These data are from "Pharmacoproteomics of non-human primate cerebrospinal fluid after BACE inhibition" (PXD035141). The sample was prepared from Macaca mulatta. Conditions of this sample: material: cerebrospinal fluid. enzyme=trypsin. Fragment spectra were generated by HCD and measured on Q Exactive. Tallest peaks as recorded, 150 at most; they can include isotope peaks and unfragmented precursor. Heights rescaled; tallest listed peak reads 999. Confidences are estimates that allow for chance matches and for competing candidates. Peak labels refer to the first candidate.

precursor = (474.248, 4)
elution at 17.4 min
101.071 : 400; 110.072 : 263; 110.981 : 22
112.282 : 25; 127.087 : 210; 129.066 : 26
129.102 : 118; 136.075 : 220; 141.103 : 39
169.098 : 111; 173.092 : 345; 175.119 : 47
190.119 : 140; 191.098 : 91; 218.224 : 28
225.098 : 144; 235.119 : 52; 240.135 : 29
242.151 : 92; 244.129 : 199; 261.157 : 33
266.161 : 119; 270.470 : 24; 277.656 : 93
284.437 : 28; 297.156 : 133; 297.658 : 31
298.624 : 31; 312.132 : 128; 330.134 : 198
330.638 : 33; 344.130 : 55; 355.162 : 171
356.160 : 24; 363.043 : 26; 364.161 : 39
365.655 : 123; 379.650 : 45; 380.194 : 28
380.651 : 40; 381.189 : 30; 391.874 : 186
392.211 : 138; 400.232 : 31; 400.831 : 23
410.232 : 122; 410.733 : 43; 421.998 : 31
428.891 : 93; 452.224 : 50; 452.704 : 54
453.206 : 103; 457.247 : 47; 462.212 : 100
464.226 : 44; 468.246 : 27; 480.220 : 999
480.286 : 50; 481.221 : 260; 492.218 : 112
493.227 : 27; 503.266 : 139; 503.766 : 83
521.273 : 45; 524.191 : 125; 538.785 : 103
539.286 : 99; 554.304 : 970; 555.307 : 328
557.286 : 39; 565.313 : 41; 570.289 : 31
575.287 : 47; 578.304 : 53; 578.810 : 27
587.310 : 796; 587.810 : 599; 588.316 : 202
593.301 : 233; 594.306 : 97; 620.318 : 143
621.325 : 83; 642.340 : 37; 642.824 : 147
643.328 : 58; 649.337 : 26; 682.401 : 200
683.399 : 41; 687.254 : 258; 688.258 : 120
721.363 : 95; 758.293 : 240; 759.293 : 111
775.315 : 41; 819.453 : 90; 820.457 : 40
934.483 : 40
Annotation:
y1 175.119
y4 400.232
y5 457.247
y6 554.304
y6^2 277.656
y7 682.401
y8 819.453
y8^2 410.232
y9 934.483
y10^2 503.266
y11^2 538.785
y12^2 587.310
y12^3 391.874
b2 225.098
b3 312.132
b5 480.220
b6 593.301
b6^2 297.156
b7 721.363
y12-H2O^2 578.304
y13-H2O^2 642.340
y13-NH3^2 642.824
b5-H2O 462.212
b6-H2O 575.287
a5 452.224
a6 565.313
int GA 129.066
int PA-CO 141.103
int PA 169.098
int PAA 240.135
int LQ 242.151
int HK 266.161
int PAAD 355.162
int PGPGA 380.194
int DHK 381.189
int PAADH 492.218
int PAADHK 620.318
imm(Q) 101.071
imm(H) 110.072
b6^2+i 297.658
y12^3+i 392.211
y8^2+i 410.733
b5+i 481.221
y10^2+i 503.766
y11^2+i 539.286
y6+i 555.307
y12-H2O^2+i 578.810
y12^2+i 587.810
y12^2+2i 588.316
b6+i 594.306
int PAADHK+i 621.325
y13-NH3^2+i 643.328
y7+i 683.399
y8+i 820.457
Candidates, best first:
#1 HSSPALQPAADHKPGPGAR (confidence 99%)
PTMs: none; Chemical formula: C81H128N28O25; Cleavages seen: 14 of 18; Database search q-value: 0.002; Source protein: alpha-1,2-Mannosidase (MAN1A1, F6YY29); Protein's organism: Macaca mulatta; Precursor neutral mass: 1892.963 Da; Order taken from the database: H1-S2, P4-A5, P16-A18